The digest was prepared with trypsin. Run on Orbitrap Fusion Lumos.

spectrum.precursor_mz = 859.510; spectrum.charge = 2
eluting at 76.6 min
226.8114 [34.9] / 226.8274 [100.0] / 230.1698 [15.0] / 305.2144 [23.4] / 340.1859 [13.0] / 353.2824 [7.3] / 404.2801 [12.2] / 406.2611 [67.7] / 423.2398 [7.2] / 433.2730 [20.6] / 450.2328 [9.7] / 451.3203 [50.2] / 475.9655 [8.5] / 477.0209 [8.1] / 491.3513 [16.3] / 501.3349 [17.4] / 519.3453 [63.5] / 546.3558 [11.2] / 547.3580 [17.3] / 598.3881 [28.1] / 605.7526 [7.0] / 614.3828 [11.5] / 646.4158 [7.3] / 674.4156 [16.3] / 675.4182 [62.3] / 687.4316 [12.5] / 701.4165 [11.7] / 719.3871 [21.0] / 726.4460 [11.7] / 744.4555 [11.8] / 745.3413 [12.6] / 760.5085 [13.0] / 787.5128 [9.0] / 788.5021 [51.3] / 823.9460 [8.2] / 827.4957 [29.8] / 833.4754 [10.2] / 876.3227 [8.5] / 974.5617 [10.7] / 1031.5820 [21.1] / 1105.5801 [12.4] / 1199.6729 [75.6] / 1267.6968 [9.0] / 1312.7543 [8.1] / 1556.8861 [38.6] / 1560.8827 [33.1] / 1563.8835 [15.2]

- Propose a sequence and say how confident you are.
  [+304.2071]-TLPAGFTQFK[+304.2071]
Estimated probability: 99%

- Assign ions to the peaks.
  305.2144 whole tag, 406.2611 b1, 451.3203 y1, 491.3513 a2, 501.3349 b2-H2O, 519.3453 b2, 598.3881 y2, 687.4316 b4, 726.4460 y3, 744.4555 b5, 827.4957 y4, 974.5617 y5, 1031.5820 y6, 1199.6729 y8, 1267.6968 b9, 1312.7543 y9

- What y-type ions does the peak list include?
  y1, y2, y3, y4, y5, y6, y8 and y9.